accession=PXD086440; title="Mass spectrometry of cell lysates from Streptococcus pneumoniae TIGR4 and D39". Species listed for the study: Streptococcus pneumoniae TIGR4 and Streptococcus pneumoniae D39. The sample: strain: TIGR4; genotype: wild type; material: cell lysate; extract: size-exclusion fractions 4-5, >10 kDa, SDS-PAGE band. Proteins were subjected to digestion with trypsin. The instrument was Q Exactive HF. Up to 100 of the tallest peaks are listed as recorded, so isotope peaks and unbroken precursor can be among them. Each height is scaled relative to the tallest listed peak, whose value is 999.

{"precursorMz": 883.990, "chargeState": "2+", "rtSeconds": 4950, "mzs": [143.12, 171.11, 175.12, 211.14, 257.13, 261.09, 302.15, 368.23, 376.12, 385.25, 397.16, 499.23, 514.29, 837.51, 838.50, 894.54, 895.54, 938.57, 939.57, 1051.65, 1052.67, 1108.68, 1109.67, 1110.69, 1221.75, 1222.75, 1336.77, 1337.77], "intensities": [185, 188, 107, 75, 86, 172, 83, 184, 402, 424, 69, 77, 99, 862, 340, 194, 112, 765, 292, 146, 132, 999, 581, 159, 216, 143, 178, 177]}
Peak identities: 175.12 is y1, 385.25 is y3, 514.29 is y4, 837.51 is y7, 938.57 is y8, 1051.65 is y9, 1108.68 is y10, 1221.75 is y11, 1336.77 is y12, 171.11 is b2, 302.15 is b3, 368.23 is y3-NH3, 143.12 is a2, 211.14 is int. PI, 261.09 is int. ME, 376.12 is int. MED, 939.57 is y8+i, 1222.75 is y11+i, 1337.77 is y12+i
Proposed peptide: AVMEDLGITPIIEPIR (prob. 99%)
Modified residues: none
Elemental formula: C79H135N19O24S
Monoisotopic mass: 1765.9648 Da
Intensity explained: 77%
Cleavages seen: 11 of 15
Protein: Peptidase T (pepT, Q04KS5)
Position in protein: 340-355
Protein's organism: Streptococcus pneumoniae
Order not shown by the fragments: A1-V2, P10-I12, P14-I15